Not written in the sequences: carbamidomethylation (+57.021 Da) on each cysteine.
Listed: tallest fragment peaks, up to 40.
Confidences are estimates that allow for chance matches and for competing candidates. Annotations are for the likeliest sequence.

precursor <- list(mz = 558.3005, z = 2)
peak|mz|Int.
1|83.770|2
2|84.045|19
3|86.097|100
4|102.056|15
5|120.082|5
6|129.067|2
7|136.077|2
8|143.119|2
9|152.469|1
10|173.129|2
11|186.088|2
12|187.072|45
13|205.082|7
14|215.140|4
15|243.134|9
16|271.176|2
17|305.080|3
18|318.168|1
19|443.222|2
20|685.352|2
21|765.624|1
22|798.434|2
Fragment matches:
205.082	y2
318.168	y3
129.067	b2
186.088	b3
443.222	b6
685.352	b8
798.434	b9
187.072	y2-H2O
215.140	int. IE-CO
243.134	int. IE
84.045	immonium E-H2O
86.097	immonium L/I
102.056	immonium E
Candidate: AGGLSGIEIIEG, probability 99%
Modified residues: none
Formula: C48H82N12O18
Share of listed intensity explained: 92%
Bond coverage: 6 of 11
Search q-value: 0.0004
Taxon: Sordaria macrospora
Neutral mass: 1114.586 Da
Specificity: one end was not made by the enzyme
Order not shown by the fragments: A1-G2, L4-G6, I7-E8, E11-G12

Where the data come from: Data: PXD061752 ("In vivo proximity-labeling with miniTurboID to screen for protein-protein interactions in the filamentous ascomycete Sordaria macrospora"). Organism(s): Sordaria macrospora. Sample details: material: mycelium, biotin affinity-enriched proteins; medium: Biomalt maize medium. Digestion of the proteins employed trypsin. Source instrument: Q Exactive HF. Note that fragments of known charge are reported as if singly charged.